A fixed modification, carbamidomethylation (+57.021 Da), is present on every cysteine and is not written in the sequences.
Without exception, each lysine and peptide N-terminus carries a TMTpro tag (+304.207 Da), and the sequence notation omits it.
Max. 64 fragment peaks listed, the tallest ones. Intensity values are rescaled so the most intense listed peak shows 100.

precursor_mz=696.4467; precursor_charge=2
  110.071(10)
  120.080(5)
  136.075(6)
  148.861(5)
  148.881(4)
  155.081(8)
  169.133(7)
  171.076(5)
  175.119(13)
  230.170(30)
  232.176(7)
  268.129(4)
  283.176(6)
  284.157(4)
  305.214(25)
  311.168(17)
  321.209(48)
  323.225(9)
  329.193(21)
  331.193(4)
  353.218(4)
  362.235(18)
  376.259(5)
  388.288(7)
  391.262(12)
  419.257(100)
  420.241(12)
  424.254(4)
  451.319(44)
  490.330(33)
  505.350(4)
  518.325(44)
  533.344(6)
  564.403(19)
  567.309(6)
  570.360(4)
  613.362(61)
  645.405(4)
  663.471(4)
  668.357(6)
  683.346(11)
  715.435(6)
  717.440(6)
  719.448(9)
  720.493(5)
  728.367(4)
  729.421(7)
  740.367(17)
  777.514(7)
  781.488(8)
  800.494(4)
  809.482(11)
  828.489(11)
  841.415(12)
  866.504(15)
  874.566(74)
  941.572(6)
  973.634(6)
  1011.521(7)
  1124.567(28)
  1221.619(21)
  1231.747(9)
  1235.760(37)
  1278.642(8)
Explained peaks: 451.319: y1; 564.403: y2; 663.471: y3; 720.493: y4; 777.514: y5; 874.566: y6; 973.634: y7; 419.257: b1; 518.325: b2; 729.421: b5; 828.489: b6; 941.572: b7; 391.262: a1; 490.330: a2; 800.494: a6; 311.168: internal-VPGG; 424.254: internal-PGGVL; 305.214: intact tag
Best candidate: NVPGGVLK, probability 0.99
PTMs: only the fixed ones
Theoretical neutral mass: 1390.8793 Da
Error: -0.3 ppm
Matched intensity: 44%
Cleavages seen: 7 of 7
Protein match: Cullin-7 (Cul7, Q8VE73)
Organism: Mus musculus
Precursor neutral mass: 1390.879 Da
Order not shown by the fragments: none

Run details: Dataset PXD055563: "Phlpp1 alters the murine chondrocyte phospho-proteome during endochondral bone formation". This sample is of Mus musculus origin. Sample conditions: material: chondrocytes; extract: total protein (unenriched); fraction: 01. The peptides result from digestion with trypsin. MS/MS acquired on Orbitrap Fusion Lumos.